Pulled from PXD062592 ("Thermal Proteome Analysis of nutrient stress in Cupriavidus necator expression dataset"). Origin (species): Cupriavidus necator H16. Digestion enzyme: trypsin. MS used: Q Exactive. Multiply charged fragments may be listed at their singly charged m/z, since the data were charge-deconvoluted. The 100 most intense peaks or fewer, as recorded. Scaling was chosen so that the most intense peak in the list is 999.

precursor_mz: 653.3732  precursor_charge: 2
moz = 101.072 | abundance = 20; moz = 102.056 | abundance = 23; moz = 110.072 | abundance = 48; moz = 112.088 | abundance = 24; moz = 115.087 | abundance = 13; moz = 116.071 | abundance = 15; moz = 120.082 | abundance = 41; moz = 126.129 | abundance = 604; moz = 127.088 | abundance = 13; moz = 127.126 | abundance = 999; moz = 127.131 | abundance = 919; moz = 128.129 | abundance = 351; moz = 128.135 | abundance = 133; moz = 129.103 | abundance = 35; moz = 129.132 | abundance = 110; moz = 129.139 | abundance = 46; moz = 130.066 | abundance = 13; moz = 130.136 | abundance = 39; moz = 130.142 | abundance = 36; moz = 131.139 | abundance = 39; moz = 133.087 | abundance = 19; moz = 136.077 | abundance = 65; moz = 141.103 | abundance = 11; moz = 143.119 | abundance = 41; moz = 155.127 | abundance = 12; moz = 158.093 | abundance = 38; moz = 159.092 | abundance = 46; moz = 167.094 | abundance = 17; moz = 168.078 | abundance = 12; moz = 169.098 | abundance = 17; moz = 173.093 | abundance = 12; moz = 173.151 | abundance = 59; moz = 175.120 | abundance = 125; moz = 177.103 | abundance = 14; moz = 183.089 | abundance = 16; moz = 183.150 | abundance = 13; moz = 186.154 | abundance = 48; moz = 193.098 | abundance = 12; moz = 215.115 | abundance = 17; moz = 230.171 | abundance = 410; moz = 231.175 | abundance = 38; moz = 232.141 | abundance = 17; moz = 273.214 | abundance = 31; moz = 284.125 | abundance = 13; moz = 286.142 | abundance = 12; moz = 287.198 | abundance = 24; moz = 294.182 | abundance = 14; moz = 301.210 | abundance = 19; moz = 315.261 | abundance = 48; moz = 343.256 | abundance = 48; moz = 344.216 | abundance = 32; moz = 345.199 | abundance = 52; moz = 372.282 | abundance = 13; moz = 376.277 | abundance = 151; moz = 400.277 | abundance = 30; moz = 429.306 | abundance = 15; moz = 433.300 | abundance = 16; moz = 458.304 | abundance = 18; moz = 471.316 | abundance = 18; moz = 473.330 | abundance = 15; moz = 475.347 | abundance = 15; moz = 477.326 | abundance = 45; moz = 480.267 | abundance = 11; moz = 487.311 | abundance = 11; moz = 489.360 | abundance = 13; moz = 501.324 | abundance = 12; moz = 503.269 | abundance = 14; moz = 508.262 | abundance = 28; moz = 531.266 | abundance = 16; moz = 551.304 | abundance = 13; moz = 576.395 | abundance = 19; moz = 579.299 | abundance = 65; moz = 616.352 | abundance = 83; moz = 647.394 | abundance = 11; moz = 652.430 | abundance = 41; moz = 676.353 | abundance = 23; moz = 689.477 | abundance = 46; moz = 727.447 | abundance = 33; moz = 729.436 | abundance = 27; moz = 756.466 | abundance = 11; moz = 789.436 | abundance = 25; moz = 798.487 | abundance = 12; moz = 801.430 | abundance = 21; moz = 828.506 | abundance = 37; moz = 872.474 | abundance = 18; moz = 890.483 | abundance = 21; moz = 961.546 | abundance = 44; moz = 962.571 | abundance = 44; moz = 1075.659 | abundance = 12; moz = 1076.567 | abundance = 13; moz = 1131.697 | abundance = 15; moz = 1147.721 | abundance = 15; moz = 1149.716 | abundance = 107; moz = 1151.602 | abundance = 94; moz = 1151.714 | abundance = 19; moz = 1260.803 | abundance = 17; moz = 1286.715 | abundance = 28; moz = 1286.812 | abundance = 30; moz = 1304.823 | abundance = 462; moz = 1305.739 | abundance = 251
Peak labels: 175.120 y1, 232.141 y2, 727.447 y7, 798.487 y8, 961.546 y9, 345.199 b1, 508.262 b2, 579.299 b3, 676.353 b4, 789.436 b5, 890.483 b6, 158.093 y1-NH3, 215.115 y2-NH3, 872.474 b6-H2O, 480.267 a2, 551.304 a3, 1305.739 precursor, 112.088 imm(R-NH3), 136.077 imm(Y), 230.171 intact tag, 126.129 tag reporter, 127.126 tag reporter, 127.131 tag reporter, 128.129 tag reporter, 128.135 tag reporter, 129.132 tag reporter, 129.139 tag reporter, 130.136 tag reporter, 130.142 tag reporter, 131.139 tag reporter, 231.175 intact tag isotope
Plausible peptides: {"[TMT6plex]-DYAPITALGR": 0.99}
Mods: a TMT 6/10/11-plex tag on the N-terminus
Calculated mass: 1304.7291 Da
Error: +2.1 ppm
Bonds covered: 8 of 9
Stretches of unproven order: A7-L8